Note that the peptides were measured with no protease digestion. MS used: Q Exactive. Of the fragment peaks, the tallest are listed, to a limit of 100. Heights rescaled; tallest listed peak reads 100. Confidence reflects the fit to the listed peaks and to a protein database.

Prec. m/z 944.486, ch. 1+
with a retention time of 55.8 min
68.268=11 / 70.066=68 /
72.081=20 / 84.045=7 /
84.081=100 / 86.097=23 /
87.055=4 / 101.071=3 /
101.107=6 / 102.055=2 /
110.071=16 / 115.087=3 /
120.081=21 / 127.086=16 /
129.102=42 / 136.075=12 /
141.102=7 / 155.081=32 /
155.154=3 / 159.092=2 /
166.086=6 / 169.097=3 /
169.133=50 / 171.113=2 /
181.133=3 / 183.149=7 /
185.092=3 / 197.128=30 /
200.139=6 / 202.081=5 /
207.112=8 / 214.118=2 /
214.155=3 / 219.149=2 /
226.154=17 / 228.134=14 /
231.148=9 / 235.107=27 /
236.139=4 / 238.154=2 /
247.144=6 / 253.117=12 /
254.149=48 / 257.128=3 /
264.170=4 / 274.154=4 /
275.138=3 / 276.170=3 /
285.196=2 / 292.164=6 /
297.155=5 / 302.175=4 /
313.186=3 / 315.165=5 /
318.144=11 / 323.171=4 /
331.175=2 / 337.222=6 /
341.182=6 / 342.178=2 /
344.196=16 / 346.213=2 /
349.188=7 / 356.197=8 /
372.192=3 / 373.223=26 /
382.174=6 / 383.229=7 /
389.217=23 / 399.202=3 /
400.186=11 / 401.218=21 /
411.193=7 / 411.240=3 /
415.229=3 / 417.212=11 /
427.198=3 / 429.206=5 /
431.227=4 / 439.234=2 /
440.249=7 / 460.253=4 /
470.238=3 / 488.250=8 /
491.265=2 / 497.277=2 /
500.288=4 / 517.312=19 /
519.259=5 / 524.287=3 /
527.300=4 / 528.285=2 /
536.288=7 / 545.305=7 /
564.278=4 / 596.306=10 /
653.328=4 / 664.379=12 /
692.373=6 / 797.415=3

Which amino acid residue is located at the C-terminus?
The residue is phenylalanine (F).

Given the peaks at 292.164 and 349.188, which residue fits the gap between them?
The gap amounts to 57.024; the matching residue is glycine (G) at residue mass 57.021.

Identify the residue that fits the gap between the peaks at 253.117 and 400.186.
The difference is 147.069, which corresponds to phenylalanine (F), residue mass 147.068.

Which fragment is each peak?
{"y1": 166.086, "y2": 253.117, "y3": 400.186, "y5": 596.306, "y6": 653.328, "b2": 292.164, "b3": 349.188, "b5": 545.305, "b6": 692.373, "y2-H2O": 235.107, "y3-H2O": 382.174, "b4-NH3": 429.206, "b5-H2O": 527.300, "b5-NH3": 528.285, "a1": 101.107, "a2": 264.170, "a5": 517.312, "a6": 664.379, "GPV internal": 254.149, "YGP internal": 318.144, "PVF internal": 344.196, "GPVF internal": 401.218, "YGPV internal": 417.212, "PVFS internal": 431.227, "imm P": 70.066, "imm V": 72.081, "imm K-NH3": 84.081, "imm F": 120.081, "imm Y": 136.075}

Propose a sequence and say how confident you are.
KYGPVFSF, probability 0.99

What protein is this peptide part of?
Lanosterol 14-alpha demethylase (CYP51A1, Q16850), residues 97 to 104.

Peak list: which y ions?
y1, y2, y3, y5 and y6.

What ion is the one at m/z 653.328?
m/z 653.328, ion y6, the last 6 residues (GPVFSF), charge 1+.